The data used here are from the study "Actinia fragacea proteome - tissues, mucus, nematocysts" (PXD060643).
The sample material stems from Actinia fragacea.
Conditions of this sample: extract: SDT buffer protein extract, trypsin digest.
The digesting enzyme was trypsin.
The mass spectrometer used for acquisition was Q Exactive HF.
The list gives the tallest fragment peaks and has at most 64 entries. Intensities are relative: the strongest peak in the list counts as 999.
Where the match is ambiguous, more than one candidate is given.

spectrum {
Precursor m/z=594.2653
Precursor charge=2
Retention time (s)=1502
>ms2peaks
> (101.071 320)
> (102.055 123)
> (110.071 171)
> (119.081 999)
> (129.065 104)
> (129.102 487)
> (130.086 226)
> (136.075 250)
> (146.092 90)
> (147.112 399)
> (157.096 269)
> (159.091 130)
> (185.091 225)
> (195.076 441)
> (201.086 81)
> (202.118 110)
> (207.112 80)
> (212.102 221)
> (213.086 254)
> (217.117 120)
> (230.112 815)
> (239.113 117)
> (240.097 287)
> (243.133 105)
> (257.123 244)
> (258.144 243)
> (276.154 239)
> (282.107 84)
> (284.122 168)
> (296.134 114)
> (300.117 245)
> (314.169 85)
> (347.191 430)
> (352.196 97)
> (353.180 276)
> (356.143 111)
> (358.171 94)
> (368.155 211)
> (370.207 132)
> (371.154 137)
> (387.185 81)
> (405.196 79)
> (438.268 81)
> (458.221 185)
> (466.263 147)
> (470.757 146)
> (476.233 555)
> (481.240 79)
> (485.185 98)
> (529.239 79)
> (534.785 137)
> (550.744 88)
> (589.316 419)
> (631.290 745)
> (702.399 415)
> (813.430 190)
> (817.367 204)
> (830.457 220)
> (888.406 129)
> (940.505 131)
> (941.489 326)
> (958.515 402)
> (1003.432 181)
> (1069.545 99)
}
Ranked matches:
#1 SPDAWPEEEK (99%)
Modifications: none
Monoisotopic mass: 1186.5142 Da
Error: +1.5 ppm
Cleavages seen: 8 of 9
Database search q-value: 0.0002
Protein: Alpha-adducin-like (LOC116296815, A0A6P8HWJ8)
Protein positions: 482-491
Termini: one end was not made by the enzyme
Residues the ladder does not order: P6-E7
Explained peaks:
- imm. E, 102.055
- y1-H2O, 129.102
- y1-NH3, 130.086
- y1, 147.112
- a2, 157.096
- imm. W, 159.091
- b2, 185.091
- y2-H2O, 258.144
- y2, 276.154
- b3-H2O, 282.107
- internal PDA, 284.122
- b3, 300.117
- internal PEE, 356.143
- b4, 371.154
- y3-H2O, 387.185
- y3, 405.196
- internal PEEE, 485.185
- y9++, 550.744
- y5, 631.290
- y6, 817.367
- y7, 888.406
- y8, 1003.432